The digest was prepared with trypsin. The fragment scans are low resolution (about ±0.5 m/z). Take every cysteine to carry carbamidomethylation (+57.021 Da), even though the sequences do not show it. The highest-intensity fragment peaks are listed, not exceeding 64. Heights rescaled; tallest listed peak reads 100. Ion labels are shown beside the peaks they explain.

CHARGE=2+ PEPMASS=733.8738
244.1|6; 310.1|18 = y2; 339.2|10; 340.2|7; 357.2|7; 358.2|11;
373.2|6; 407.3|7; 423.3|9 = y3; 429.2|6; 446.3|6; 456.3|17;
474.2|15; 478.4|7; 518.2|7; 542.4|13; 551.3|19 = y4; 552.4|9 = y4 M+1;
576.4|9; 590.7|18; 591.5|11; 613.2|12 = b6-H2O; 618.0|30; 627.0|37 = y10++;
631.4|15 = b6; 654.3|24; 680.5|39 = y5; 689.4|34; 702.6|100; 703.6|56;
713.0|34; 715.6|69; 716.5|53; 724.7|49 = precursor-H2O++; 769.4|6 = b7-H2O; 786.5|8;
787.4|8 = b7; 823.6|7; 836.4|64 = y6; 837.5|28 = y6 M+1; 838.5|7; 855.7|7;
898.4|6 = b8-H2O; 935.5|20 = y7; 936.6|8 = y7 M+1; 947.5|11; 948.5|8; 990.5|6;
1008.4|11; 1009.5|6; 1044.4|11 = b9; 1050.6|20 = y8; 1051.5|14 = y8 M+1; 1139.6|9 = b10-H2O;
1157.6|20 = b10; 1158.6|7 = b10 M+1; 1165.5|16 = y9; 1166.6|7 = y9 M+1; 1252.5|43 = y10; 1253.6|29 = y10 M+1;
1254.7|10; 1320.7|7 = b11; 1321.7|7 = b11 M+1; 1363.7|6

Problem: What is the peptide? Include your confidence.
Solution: LTSDDVK(fo)EQIYK
Chance of being right: 0.90